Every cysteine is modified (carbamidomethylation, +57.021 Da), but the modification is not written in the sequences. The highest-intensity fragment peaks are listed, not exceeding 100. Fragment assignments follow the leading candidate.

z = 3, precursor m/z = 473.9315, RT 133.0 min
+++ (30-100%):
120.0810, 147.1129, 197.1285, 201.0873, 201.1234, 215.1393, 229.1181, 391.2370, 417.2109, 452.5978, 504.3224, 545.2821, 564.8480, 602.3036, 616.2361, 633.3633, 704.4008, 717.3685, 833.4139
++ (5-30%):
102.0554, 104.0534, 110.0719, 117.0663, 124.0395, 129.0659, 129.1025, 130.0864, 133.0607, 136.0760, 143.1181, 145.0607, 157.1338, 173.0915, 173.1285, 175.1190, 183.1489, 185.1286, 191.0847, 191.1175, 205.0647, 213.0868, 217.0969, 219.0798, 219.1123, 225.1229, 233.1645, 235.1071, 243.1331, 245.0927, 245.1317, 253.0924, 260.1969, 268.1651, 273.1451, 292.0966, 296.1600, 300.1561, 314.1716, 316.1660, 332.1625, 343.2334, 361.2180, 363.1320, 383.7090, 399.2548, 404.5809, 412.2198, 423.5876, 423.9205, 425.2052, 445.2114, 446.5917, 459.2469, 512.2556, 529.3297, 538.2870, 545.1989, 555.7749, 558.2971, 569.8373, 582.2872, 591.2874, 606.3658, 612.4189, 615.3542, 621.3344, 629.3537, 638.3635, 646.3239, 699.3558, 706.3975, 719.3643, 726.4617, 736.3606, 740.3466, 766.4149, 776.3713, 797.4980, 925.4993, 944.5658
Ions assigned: 147.1129 is y1 | 343.2334 is y3 | 612.4189 is y5 | 726.4617 is y6 | 797.4980 is y7 | 399.2548 is y7^2 | 944.5658 is y8 | 529.3297 is y9^2 | 564.8480 is y10^2 | 638.3635 is y11^2 | 145.0607 is b2 | 292.0966 is b3 | 363.1320 is b4 | 129.1025 is y1-H2O | 130.0864 is y1-NH3 | 606.3658 is y11-CH4SO^2 | 412.2198 is b5-CH4SO | 117.0663 is a2 | 452.5978 is p-CH4SO^3 | 104.0534 is immonium M | 120.0810 is immonium F
First choice: SGM(ox)ALFANLRPVK
Certainty: 99%
Close rivals: none found
Mods: oxidation on M3; Intensity explained: 23%; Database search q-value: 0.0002; Residues whose order the peaks leave open: S1-G2, L9-R10, P11-V12
Apparently also in the isolation window: HDYEAVASDAAHGLFHR/4 at m/z 474.73, with 175.1190 is y1 | 253.0924 is b2 | 459.2469 is y3 | 545.1989 is b4 | 616.2361 is b5 | 629.3537 is y5 | 766.4149 is y6

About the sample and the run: Recorded for this sample: organism: Synechococcus; treatment: cyanophage infection. Proteolytic enzyme: trypsin. Measured on Q Exactive (HCD).